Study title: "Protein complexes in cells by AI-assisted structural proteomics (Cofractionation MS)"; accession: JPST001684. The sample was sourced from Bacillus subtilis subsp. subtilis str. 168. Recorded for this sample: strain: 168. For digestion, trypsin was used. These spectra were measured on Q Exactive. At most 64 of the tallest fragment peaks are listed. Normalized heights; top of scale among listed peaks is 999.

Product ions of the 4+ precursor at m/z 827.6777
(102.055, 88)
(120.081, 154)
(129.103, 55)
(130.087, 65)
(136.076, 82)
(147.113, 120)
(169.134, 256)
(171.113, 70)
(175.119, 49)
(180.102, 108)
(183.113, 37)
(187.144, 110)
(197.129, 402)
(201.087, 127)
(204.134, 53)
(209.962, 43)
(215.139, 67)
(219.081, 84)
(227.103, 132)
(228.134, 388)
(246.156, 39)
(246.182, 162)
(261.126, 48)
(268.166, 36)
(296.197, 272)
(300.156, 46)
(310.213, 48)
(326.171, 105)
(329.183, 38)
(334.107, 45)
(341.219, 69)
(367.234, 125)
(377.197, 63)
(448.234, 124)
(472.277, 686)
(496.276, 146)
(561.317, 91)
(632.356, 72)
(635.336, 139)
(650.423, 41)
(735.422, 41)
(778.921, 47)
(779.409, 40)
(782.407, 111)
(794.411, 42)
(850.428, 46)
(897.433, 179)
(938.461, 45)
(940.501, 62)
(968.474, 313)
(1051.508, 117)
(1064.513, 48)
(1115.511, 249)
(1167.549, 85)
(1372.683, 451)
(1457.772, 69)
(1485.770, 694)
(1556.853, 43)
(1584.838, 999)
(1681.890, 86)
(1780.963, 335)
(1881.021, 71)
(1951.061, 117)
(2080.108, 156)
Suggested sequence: TINIHRPFMFDLVPVVAEIM[+15.9949]ADFYPEVK (99%)
Calculated mass: 3306.6821 Da
Matched intensity: 84%
Protein's organism: Bacillus subtilis
Neutral mass: 3306.682 Da
Order taken from the database: T1-I2, I4-R6, P7-D11, V16-A17, P25-E26
Assigned peaks: 102.06 imm E, 120.08 imm F, 129.10 y1-H2O, 130.09 y1-NH3, 136.08 imm Y, 147.11 y1, 171.11 internal VA, 187.14 a2, 197.13 b2-H2O, 201.09 internal AE, 215.14 b2, 219.08 internal M[+15.9949]A, 227.10 internal PE, 228.13 internal IN, 246.18 y2, 261.13 internal IM[+15.9949], 296.20 internal VPV, 300.16 internal VAE, 310.21 internal LVP, 326.17 internal PEV, 329.18 b3, 334.11 internal M[+15.9949]AD, 341.22 internal INI, 367.23 internal PVVA, 472.28 y4, 496.28 internal PVVAE, 561.32 b5-H2O, 635.34 y5, 735.42 b6, 782.41 y6, 897.43 y7, 968.47 y8, 1051.51 y9-CH4SO, 1115.51 y9, 1372.68 b11, 1457.77 a12, 1485.77 b12, 1584.84 b13, 1681.89 b14, 1780.96 b15, 1951.06 b17, 2080.11 b18